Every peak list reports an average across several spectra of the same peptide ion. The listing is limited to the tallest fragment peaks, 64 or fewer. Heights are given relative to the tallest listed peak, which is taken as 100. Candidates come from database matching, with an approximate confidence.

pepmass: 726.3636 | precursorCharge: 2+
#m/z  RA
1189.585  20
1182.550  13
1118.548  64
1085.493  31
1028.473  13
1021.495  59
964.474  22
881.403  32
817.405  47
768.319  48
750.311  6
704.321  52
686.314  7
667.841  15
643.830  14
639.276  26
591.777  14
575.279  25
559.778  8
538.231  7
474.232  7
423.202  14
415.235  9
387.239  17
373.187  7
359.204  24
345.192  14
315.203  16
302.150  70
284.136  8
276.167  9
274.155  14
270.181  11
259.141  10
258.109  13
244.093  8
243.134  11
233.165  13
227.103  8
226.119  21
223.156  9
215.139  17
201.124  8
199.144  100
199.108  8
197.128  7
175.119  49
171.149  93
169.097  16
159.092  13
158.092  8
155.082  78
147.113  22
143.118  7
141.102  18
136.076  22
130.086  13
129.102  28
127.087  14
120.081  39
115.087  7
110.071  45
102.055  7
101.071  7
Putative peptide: VVAPGFIETDM[+15.9949]TR, very strong
Modifications: oxidation on M11; Calculated mass: 1450.7126 Da; Cleavages seen: 11 of 12; Organism: Escherichia coli
Annotated peaks:
102.055	E immonium
120.081	F immonium
158.092	y1-NH3
171.149	a2
175.119	y1
199.144	b2
226.119	internal APG
259.141	y2-NH3
270.181	b3
276.167	y2
302.150	internal PGF
359.204	y3-CH4SO
373.187	internal APGF
415.235	internal PGFI
423.202	y3
474.232	y4-CH4SO
538.231	y4
559.778	y10-CH4SO++
575.279	y5-CH4SO
591.777	y10++
639.276	y5
704.321	y6-CH4SO
750.311	y6-H2O
768.319	y6
817.405	y7-CH4SO
881.403	y7
964.474	y8-CH4SO
1021.495	y9-CH4SO
1028.473	y8
1085.493	y9
1118.548	y10-CH4SO
1182.550	y10
1189.585	y11-CH4SO

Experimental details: The sample material stems from Escherichia coli. Peptide fragmentation: HCD.